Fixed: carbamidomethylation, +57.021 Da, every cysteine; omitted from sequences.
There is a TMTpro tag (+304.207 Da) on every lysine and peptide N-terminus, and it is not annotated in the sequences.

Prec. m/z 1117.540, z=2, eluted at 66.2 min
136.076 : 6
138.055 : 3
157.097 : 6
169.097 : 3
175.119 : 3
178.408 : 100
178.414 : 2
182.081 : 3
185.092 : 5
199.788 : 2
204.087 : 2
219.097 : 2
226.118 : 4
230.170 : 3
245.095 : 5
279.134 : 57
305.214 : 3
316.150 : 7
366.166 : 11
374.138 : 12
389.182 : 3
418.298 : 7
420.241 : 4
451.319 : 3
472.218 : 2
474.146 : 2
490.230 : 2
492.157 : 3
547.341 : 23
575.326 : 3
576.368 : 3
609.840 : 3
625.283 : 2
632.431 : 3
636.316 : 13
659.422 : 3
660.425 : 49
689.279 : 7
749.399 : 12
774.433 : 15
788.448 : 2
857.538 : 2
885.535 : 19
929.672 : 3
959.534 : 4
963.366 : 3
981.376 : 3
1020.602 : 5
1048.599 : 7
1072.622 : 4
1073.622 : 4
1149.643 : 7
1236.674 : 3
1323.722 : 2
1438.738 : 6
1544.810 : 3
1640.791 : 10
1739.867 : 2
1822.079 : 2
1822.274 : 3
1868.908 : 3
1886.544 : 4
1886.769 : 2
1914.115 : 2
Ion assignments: immonium Y 136.076, int(SP-CO) 157.097, y1 182.081, int(SP) 185.092, int(PQ) 226.118, y2 279.134, whole tag 305.214, int(VES) 316.150, y3 366.166, int(PQY) 389.182, b1 418.298, int(PQYT) 490.230, b2 547.341, a3 632.431, b3 660.425, a5 857.538, b5 885.535, a6 1020.602, b6 1048.599, b7 1149.643, b8 1236.674, b9 1323.722, b10 1438.738, b12 1640.791, b13 1739.867, b14 1868.908
Ranked matches:
1) LELPQYTSSDSDVESPY - 0.99
Modifications: only the fixed ones; Monoisotopic mass: 2233.0599 Da; Explained intensity: 51%; Bond coverage: 14 of 16; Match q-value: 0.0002; Specificity: one end was not made by the enzyme; Residues the ladder does not order: P4-Q5, S11-D12

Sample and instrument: Sample species: Homo sapiens. Sample details: strain: HCT116; material: cell lysate; extract: soluble fraction after 48-58 °C heat gradient; multiplexed treatments: water control, O-acetyl-ADP-ribose, ADP-ribose, nicotinamide, NAD, AMP (1 mM each). The proteins had been digested by trypsin. Instrument used: Orbitrap Fusion Lumos. Fragmentation used: HCD.